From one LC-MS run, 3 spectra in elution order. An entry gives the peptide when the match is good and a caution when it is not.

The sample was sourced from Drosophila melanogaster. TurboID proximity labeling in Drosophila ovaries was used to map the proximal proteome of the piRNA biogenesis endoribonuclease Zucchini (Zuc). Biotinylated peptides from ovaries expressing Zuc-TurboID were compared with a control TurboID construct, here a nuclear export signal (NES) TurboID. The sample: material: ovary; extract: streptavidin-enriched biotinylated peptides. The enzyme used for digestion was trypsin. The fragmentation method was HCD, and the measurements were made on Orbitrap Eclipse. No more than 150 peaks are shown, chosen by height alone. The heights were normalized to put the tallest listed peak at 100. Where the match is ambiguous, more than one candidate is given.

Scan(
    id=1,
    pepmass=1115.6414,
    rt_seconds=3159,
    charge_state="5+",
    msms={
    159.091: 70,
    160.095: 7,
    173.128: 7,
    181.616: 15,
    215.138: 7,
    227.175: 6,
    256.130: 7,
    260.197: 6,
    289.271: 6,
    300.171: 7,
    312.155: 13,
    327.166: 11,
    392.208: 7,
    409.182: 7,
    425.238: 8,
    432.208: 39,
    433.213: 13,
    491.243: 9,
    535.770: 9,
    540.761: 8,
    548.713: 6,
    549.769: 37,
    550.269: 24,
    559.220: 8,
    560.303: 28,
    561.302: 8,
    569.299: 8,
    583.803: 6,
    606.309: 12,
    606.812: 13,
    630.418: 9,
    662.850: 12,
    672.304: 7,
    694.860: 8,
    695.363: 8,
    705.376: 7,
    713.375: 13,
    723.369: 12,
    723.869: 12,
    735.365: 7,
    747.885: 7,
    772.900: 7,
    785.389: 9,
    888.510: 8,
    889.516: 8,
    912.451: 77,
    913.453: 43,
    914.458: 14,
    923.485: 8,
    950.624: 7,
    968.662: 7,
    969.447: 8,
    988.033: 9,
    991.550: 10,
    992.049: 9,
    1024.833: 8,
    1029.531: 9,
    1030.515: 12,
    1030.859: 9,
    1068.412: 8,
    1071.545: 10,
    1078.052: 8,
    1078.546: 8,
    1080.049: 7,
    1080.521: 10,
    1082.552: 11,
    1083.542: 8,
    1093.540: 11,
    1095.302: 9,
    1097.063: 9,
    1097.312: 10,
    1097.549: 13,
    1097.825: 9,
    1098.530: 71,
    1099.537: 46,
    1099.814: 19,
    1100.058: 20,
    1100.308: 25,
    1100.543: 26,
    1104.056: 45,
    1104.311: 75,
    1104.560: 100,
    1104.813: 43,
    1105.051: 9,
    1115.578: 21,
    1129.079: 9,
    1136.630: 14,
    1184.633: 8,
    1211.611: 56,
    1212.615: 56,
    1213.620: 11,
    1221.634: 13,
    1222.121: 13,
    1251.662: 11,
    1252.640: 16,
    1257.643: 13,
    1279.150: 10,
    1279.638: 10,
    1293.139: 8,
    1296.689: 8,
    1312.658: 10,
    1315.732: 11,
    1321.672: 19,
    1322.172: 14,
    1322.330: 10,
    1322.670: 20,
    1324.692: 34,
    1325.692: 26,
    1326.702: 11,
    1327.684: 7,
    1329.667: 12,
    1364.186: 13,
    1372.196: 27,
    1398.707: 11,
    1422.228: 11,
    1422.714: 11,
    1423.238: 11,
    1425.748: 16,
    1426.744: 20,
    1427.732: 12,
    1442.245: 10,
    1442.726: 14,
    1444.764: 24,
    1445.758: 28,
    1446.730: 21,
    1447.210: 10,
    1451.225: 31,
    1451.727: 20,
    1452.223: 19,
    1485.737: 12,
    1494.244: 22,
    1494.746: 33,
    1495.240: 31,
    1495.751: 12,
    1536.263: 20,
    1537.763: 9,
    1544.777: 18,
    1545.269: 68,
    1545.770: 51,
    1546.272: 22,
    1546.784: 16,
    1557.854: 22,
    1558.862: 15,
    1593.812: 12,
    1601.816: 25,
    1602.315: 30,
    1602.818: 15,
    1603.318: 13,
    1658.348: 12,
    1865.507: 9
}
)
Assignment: none found

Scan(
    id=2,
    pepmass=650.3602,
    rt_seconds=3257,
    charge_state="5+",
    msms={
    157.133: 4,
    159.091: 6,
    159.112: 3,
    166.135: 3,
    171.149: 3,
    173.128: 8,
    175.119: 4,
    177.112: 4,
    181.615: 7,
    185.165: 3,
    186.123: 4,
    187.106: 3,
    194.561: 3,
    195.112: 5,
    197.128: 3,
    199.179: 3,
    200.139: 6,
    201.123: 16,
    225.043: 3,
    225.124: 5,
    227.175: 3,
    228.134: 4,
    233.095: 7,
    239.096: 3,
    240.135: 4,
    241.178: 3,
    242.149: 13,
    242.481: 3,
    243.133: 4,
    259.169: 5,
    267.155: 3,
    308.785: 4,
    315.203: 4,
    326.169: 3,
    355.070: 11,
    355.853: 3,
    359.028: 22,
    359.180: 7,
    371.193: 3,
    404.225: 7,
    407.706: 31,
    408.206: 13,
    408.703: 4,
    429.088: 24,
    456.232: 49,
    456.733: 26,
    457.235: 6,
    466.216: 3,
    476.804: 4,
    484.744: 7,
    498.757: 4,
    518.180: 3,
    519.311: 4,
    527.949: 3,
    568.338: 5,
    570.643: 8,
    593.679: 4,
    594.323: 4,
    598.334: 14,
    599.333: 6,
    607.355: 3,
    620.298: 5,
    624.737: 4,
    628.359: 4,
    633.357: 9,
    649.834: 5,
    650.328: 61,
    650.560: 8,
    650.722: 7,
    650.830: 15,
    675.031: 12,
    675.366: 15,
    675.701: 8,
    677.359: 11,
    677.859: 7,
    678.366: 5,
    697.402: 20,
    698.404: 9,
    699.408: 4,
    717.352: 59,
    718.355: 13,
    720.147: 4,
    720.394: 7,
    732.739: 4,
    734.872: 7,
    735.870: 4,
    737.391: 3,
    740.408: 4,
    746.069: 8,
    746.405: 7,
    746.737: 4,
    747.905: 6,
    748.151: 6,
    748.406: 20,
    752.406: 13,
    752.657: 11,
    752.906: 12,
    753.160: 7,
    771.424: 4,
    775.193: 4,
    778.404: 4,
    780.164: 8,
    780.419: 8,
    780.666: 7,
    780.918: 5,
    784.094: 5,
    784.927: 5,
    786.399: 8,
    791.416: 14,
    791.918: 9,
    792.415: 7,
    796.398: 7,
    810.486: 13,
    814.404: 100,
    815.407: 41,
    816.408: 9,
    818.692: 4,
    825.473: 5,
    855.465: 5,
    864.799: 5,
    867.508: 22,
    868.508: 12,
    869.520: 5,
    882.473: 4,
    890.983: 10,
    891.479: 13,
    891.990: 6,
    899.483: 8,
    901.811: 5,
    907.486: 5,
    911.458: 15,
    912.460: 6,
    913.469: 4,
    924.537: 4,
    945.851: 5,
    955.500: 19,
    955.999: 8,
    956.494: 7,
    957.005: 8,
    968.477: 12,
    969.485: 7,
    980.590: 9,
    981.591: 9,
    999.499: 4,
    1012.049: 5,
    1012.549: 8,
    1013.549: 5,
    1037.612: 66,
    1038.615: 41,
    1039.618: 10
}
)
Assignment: LQEGTKEILNVLEAKLDAYQRHVLHSSR [very likely, 90%]
Marked peaks: y1 at 175.119 | b2-17 at 225.124 | b2 at 242.149 | b3 at 371.193 | y13^3+ at 527.949 | y14^3+ at 570.643 | y15^3+ at 594.323 | y17^3+ at 675.031 | y17^3+ isotope at 675.366 | y17^3+ 2nd isotope at 675.701 | y11^2+ at 677.359 | y11^2+ isotope at 677.859 | y11^2+ 2nd isotope at 678.366 | y12^2+ at 734.872 | y19^3+ at 746.069 | y19^3+ isotope at 746.405 | y19^3+ 2nd isotope at 746.737 | b7 at 786.399 | y13^2+ at 791.416 | y13^2+ isotope at 791.918 | y13^2+ 2nd isotope at 792.415 | y14^2+ at 855.465 | y15^2+ at 890.983 | y15^2+ isotope at 891.479 | b8 at 899.483 | y16^2+ at 955.500 | y16^2+ isotope at 955.999 | y16^2+ 2nd isotope at 956.494 | y17^2+ at 1012.049 | y17^2+ isotope at 1012.549
Likely co-fragmented peptide: SLFLHVIGLGPPPTDTQR (3+), giving b2 at 201.123 | y3 at 404.225 | b5 at 598.334 | y5 at 620.298 | b6 at 697.402 | y6 at 717.352 | b7 at 810.486 | y7 at 814.404 | b8 at 867.508 | y8 at 911.458 | y9 at 968.477 | b9 at 980.590 | b10 at 1037.612

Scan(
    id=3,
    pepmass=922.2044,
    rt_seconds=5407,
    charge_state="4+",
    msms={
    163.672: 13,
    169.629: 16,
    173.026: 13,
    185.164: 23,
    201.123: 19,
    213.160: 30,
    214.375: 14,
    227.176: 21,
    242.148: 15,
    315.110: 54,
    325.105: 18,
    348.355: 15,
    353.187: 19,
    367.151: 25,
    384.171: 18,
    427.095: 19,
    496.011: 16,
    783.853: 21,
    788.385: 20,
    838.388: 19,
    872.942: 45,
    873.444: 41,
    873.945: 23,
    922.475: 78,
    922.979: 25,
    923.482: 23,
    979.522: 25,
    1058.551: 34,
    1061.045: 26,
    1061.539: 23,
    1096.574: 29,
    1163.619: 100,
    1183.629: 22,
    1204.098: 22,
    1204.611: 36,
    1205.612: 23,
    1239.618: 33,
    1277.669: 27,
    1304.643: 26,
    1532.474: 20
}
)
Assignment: FQSSAVM(+15.99)ALQEASEAYLVGLFEDTNLC(+57.02)AIHAKR [toss-up, 60%]
Marked peaks: y15^2+ at 872.942 | y15^2+ isotope at 873.444 | y15^2+ 2nd isotope at 873.945 | y10 at 1183.629 | y21^2+ at 1204.098 | y22^2+ at 1239.618